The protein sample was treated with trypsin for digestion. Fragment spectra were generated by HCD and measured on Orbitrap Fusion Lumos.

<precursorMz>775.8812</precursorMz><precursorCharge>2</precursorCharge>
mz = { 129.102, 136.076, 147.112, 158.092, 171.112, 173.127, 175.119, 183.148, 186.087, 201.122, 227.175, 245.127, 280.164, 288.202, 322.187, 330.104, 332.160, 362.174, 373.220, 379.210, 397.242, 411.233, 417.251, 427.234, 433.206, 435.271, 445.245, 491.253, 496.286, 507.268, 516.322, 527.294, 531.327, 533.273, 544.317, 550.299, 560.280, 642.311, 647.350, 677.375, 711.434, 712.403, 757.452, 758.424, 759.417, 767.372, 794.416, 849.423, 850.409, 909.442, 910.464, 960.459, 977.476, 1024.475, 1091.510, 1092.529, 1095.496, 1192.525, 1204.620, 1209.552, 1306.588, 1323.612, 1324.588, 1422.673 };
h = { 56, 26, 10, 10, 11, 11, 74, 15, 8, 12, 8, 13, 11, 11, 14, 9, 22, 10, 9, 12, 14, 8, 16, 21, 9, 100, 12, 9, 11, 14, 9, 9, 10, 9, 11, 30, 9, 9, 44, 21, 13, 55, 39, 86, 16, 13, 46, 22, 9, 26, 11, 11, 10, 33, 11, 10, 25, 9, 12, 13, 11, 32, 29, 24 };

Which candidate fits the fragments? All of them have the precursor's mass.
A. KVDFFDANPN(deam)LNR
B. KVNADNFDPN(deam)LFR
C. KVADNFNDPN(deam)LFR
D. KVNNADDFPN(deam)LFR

D, namely KVNNADDFPN(deam)LFR. Number of matched b and y ions: 3 for A, 10 for B, 7 for C and 14 for D.

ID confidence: 99%
Peak labels: y1-NH3 158.09, y1 175.12, int NA 186.09, int FP 245.13, y2 322.19, y3 435.27, b5 527.29, y4-NH3 533.27, y4 550.30, b6 642.31, y5 647.35, p-NH3++ 767.37, y6 794.42, y7 909.44, y8 1024.48, y9 1095.50, y10-NH3 1192.53, y10 1209.55, y11-NH3 1306.59, y11 1323.61, y12 1422.67